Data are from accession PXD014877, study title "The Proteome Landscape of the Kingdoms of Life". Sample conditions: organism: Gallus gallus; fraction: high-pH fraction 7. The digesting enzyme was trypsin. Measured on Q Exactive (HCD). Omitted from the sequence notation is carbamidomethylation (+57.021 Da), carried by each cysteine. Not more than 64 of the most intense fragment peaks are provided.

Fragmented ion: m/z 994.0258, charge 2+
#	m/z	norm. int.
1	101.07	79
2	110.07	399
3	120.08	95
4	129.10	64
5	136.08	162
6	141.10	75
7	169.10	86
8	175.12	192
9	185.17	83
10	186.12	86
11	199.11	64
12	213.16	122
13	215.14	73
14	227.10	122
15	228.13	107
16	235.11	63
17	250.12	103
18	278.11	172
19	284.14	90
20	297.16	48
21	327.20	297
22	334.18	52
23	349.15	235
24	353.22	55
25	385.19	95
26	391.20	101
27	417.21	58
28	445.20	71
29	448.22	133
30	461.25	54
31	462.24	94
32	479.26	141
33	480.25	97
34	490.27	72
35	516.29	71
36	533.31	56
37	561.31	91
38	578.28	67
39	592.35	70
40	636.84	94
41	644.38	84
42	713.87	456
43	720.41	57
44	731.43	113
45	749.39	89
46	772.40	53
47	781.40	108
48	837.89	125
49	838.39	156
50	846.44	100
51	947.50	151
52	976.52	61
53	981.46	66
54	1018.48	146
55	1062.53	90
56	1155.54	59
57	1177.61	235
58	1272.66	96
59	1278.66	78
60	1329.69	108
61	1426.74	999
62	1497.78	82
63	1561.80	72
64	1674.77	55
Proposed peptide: VLNYAPGPLDTDMQLLAR
Match confidence: 0.90
Modifications: none
Monoisotopic mass: 1986.0244 Da
Error: +6.3 ppm
Bonds covered: 10 of 17
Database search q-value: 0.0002
Protein match: Sepiapterin reductase (SPR, A0A8V0ZD26)
Position in protein: 234-251
Organism: Gallus gallus
Neutral mass: 1986.037 Da
Order not fixed by the main ion series: V1-L2, P8-L9, T11-D12, M13-A17
Ion assignments: imm(Q) at 101.07, imm(Y) at 136.08, int AP-CO at 141.10, int AP at 169.10, y1 at 175.12, a2 at 185.17, b2 at 213.16, int LN at 228.13, int YA at 235.11, int NY-CO at 250.12, int NY at 278.11, b3 at 327.20, int NYA at 349.15, int LNY at 391.20, a5 at 533.31, b5 at 561.31, y11^2+ at 636.84, y13^2+ at 713.87, y6 at 731.43, y14^2+ at 749.39, y8 at 947.50, y9 at 1062.53, y11 at 1272.66, y12 at 1329.69, y13 at 1426.74, y14 at 1497.78